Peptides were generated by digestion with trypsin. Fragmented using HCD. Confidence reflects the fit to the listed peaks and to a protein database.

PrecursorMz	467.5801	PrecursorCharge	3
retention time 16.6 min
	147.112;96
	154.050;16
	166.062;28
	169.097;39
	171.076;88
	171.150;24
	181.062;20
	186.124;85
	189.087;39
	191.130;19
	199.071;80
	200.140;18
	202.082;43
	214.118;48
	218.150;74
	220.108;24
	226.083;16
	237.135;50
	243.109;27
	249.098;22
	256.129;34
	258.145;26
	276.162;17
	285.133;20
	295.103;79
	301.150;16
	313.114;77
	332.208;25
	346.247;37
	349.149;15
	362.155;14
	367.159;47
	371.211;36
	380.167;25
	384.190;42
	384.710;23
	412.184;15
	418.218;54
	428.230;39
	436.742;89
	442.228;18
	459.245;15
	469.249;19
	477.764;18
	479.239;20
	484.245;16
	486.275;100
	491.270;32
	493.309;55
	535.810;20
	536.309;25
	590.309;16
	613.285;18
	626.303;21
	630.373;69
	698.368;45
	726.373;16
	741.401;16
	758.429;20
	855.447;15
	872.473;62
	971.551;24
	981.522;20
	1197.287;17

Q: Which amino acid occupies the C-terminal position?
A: That is lysine (K).

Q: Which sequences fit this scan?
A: ESNVVNQHFKAK, 0.99

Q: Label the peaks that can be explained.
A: 147.112 -> y1; 186.124 -> internal NV-CO; 189.087 -> a2; 199.071 -> b2-H2O; 200.140 -> y2-H2O; 202.082 -> internal SN; 214.118 -> internal NV; 218.150 -> y2; 243.109 -> internal NQ; 285.133 -> internal HF; 301.150 -> internal SNV; 313.114 -> b3-H2O; 346.247 -> y3; 371.211 -> y6-NH3++; 380.167 -> internal NQH; 412.184 -> b4-H2O; 428.230 -> y7-NH3++; 436.742 -> y7++; 477.764 -> y8-NH3++; 479.239 -> internal VNQH; 486.275 -> y8++; 493.309 -> y4; 535.810 -> y9++; 536.309 -> y9++ M+1; 630.373 -> y5; 741.401 -> y6-NH3; 758.429 -> y6; 855.447 -> y7-NH3; 872.473 -> y7; 971.551 -> y8

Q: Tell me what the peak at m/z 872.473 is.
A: The peak at m/z 872.473 comes from y7, that is, the last 7 residues (NQHFKAK), charge 1+.

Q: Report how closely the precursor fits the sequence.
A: The m/z calculates to 467.5809, so the error is -1.7 ppm.